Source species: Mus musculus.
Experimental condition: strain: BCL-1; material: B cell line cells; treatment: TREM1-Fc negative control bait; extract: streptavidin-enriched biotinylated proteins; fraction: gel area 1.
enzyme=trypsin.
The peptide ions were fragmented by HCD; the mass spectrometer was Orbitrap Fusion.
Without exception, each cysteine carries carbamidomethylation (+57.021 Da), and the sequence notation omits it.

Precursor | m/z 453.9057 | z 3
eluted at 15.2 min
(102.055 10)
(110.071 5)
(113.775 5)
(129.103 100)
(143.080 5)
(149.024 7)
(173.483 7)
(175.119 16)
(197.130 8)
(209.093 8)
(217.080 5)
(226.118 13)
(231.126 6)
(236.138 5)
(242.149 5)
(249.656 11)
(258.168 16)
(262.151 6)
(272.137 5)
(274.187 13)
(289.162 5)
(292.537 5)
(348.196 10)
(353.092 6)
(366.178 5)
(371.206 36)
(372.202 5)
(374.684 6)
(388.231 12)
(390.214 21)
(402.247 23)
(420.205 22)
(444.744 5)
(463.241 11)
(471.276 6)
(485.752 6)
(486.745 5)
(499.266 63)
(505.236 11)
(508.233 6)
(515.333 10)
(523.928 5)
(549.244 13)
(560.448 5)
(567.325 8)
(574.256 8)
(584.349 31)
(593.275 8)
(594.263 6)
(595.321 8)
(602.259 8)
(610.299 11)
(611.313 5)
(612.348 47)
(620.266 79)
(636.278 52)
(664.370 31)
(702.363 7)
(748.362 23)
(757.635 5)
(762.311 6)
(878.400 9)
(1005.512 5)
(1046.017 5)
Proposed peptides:
- RVDQLKS(fo)DQSR (90%)
Chemical formula: C54H94N20O21; Calculated monoisotopic mass: 1358.6902 Da; Error: +3.7 ppm; Intensity explained: 37%; Species: Homo sapiens; Residues the ladder does not order: R1-D3
Assignments: y1 175.119, y2 262.151, b3 371.206, y3-H2O 372.202, y6++ 374.684, y3 390.214, b8++ 485.752, y8-NH3++ 486.745, b4 499.266, y4 505.236, b5-NH3 595.321, y5-H2O 602.259, b5 612.348, y5 620.266, y6 748.362